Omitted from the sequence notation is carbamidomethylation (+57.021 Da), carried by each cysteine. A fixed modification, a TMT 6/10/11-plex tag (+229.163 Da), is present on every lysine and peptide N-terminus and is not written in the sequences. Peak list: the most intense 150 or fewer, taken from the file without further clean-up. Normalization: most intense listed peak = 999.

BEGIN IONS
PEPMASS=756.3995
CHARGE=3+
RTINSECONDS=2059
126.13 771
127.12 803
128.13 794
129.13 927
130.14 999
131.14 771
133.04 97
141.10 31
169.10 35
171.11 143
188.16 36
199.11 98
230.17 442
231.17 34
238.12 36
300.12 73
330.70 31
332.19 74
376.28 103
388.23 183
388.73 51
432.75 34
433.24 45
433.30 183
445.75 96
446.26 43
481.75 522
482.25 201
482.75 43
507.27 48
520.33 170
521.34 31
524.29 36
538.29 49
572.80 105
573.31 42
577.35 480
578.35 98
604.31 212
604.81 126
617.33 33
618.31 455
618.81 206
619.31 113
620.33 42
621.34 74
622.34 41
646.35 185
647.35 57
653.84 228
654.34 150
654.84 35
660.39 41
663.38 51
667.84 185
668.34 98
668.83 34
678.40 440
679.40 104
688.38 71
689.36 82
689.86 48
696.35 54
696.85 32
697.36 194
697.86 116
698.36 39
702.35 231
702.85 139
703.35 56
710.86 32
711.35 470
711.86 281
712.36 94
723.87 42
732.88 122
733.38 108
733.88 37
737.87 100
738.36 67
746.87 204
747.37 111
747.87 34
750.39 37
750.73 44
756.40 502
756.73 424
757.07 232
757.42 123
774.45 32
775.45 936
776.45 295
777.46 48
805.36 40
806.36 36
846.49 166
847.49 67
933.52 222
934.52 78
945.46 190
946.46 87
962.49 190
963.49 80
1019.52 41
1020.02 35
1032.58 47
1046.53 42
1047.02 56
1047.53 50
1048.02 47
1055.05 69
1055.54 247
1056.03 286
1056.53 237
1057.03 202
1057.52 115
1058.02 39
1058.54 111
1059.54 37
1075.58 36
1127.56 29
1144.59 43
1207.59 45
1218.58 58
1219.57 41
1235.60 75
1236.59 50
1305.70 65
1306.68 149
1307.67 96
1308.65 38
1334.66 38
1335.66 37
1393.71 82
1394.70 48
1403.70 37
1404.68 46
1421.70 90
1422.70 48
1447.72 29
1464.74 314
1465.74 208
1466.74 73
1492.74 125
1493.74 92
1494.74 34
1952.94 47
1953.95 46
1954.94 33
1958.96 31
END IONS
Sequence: GGYRPSDLCVSAPTGSGK, very high
Monoisotopic mass: 2266.1782 Da | Precursor error: -0.7 ppm | Intensity explained: 77% | Bonds covered: 13 of 17 | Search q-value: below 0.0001 | Source protein: ATP-dependent RNA helicase DDX51 (DDX51, Q8N8A6) | Residues: 245-262 | Taxon: Homo sapiens
Assignments: 376.28 (y1 +K); 433.30 (y2 +G); 520.33 (y3 +S); 577.35 (y4 +G); 678.40 (y5 +T); 775.45 (y6 +P); 388.23 (y6^2); 846.49 (y7 +A); 933.52 (y8 +S); 1305.70 (y11 +LCV); 507.27 (b3 +GGY); 663.38 (b4 +R); 332.19 (b4^2); 962.49 (b7 +PSD); 481.75 (b7^2); 538.29 (b8^2 +L); 1235.60 (b9 +C); 618.31 (b9^2); 1334.66 (b10 +V); 667.84 (b10^2); 1421.70 (b11 +S); 711.35 (b11^2); 1492.74 (b12 +A); 746.87 (b12^2); 660.39 (y5-18); 330.70 (y5-18^2); 646.35 (b4-17); 945.46 (b7-17); 1218.58 (b9-17); 1403.70 (b11-18); 1404.68 (b11-17); 702.35 (b11-18^2); 737.87 (b12-18^2); 1306.68 (a10); 1393.71 (a11); 1464.74 (a12); 750.39 (prec-18^3); 756.40 (prec^3); 141.10 (internal-AP-28); 169.10 (internal-AP); 171.11 (internal-PT-28); 199.11 (internal-PT); 300.12 (internal-PSD); 133.04 (immonium C(cam)); 230.17 (intact tag); 126.13 (reporter ion); 127.12 (reporter ion); 128.13 (reporter ion); 129.13 (reporter ion); 130.14 (reporter ion); 131.14 (reporter ion); 231.17 (intact tag 13C); 388.73 (y6^2 13C); 482.25 (b7^2 13C); 482.75 (b7^2 13C2); 578.35 (y4 13C); 618.81 (b9^2 13C); 647.35 (b4-17 13C); 668.34 (b10^2 13C); 679.40 (y5 13C); 702.85 (b11-18^2 13C); 703.35 (b11-18^2 13C2); 711.86 (b11^2 13C); 712.36 (b11^2 13C2); 738.36 (b12-18^2 13C); 747.37 (b12^2 13C); 747.87 (b12^2 13C2); 750.73 (prec-18^3 13C); 756.73 (prec^3 13C); 757.07 (prec^3 13C2); 776.45 (y6 13C); 777.46 (y6 13C2); 847.49 (y7 13C); 934.52 (y8 13C); 946.46 (b7-17 13C); 963.49 (b7 13C); 1219.57 (b9-17 13C); 1335.66 (b10 13C); 1394.70 (a11 13C); 1422.70 (b11 13C); 1465.74 (a12 13C); 1466.74 (a12 13C2); 1493.74 (b12 13C); 1494.74 (b12 13C2)

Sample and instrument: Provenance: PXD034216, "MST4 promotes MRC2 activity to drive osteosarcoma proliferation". The sample was sourced from Homo sapiens. Sample details: strain: SaOS-2; material: osteosarcoma cells; tmt mix: MST4 overexpression and empty vector control, three replicates each. Enzymatic digestion was performed using trypsin. Spectra were acquired by HCD fragmentation; the instrument was Orbitrap Fusion.